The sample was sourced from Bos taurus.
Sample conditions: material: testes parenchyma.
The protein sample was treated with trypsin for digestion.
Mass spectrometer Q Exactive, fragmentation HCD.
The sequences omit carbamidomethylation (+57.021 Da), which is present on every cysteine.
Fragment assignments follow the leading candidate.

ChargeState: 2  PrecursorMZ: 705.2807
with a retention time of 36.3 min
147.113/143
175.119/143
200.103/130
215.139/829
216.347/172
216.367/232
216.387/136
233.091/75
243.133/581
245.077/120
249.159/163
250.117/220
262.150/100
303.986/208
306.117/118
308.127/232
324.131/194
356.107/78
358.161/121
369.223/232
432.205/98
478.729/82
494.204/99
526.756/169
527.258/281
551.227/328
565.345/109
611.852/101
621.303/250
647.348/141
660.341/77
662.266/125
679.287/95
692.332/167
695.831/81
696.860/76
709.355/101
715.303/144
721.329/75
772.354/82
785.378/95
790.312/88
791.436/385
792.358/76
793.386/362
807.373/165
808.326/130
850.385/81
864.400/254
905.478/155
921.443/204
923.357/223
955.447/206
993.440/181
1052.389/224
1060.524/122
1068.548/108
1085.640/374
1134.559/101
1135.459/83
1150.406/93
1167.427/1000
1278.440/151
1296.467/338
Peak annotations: none made
Top hit: none found
Observed mass: 1408.547 Da